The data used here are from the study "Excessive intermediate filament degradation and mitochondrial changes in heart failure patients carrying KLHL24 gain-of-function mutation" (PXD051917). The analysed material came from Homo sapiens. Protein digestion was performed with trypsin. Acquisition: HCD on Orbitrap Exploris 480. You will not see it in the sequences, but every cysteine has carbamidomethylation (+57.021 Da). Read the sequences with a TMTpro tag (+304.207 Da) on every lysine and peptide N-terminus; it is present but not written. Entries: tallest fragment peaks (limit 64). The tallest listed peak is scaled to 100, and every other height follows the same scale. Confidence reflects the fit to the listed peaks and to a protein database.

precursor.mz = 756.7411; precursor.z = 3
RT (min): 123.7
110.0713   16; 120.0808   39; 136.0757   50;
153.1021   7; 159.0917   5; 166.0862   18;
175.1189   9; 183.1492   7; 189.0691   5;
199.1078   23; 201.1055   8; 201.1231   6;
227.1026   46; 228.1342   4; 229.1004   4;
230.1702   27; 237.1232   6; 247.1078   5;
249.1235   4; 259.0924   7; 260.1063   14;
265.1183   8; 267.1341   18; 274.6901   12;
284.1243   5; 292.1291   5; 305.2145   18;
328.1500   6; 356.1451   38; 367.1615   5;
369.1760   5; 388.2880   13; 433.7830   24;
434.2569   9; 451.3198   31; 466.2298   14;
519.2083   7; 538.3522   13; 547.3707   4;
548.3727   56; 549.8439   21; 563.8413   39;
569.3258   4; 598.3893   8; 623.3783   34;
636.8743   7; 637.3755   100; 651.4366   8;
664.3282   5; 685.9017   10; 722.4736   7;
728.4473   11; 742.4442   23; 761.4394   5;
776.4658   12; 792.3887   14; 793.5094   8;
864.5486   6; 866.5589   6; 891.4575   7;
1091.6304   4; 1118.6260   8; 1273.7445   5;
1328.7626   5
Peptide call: EKPYFPIPEEYTF
Certainty: 0.99
Formula: C98[13C]14H160N16[15N]4O29; Precursor error: +0.2 ppm; Bond coverage: 8 of 12; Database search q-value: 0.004; Source protein: Heterogeneous nuclear ribonucleoprotein U (HNRNPU, Q00839); Protein's organism: Homo sapiens; Order not fixed by the main ion series: P3-Y4, P8-Y11
Peak identities: 166.0862 is y1+, 267.1341 is y2+, 434.2569 is b1+, 866.5589 is b2+, 433.7830 is b2++, 563.8413 is b4++, 1273.7445 is b5+, 637.3755 is b5++, 685.9017 is b6++, 742.4442 is b7++, 249.1235 is y2-H2O+, 356.1451 is PEE internal, 519.2083 is PEEY internal, 120.0808 is Imm-F, 136.0757 is Imm-Y, 305.2145 is intact tag